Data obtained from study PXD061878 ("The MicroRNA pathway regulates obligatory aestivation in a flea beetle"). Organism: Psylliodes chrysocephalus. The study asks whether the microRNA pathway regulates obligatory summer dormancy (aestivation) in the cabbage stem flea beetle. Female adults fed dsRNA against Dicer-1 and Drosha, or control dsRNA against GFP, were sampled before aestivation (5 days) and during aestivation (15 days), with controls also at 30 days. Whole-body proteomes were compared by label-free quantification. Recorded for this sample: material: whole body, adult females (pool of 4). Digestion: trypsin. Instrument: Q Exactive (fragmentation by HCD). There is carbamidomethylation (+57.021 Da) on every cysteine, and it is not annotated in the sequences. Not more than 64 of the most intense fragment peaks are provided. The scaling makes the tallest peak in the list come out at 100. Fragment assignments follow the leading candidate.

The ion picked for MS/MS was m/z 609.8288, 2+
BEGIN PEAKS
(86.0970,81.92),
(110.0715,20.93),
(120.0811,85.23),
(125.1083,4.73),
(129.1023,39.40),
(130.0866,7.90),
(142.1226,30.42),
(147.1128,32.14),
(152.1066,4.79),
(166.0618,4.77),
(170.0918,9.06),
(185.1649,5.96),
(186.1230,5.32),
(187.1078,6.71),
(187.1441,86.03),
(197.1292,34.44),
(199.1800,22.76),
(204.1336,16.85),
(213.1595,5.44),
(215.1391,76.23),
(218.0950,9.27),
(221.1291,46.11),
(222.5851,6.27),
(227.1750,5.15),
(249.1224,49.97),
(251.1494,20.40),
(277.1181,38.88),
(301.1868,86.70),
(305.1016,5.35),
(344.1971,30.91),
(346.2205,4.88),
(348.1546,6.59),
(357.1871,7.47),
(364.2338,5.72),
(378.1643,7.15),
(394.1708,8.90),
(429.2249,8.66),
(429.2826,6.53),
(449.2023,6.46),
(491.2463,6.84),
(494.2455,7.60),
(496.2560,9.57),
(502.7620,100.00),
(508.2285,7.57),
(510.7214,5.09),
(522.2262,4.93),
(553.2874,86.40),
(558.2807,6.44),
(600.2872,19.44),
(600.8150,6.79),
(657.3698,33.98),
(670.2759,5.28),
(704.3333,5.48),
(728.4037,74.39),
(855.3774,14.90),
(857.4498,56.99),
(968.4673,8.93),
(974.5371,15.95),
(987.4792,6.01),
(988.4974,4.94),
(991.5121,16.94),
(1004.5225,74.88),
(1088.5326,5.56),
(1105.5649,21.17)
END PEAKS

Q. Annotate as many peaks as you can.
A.
147.1128  y1 +K
204.1336  y2 +G
301.1868  y3 +P
429.2826  y4 +K
657.3698  y6 +NN
728.4037  y7 +A
857.4498  y8 +E
429.2249  y8++
1004.5225  y9 +F
502.7620  y9++
1105.5649  y10 +T
553.2874  y10++
215.1391  b2 +IT
491.2463  b4 +FE
129.1023  y1-H2O
130.0866  y1-NH3
186.1230  y2-H2O
187.1078  y2-NH3
987.4792  y9-NH3
494.2455  y9-NH3++
1088.5326  y10-NH3
197.1292  b2-H2O
344.1971  b3-H2O
187.1441  a2
600.8150  precursor-H2O++
221.1291  internal TF-CO
249.1224  internal TF
277.1181  internal FE
348.1546  internal FEA
357.1871  internal NNK
378.1643  internal TFE
449.2023  internal TFEA
86.0970  immonium L/I
120.0811  immonium F

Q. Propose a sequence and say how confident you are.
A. ITFEANNKPGK
Probability correct: 0.99
Alternatives: nothing close

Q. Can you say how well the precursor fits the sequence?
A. m/z calculated: 609.8275. Resulting error: +2.1 ppm.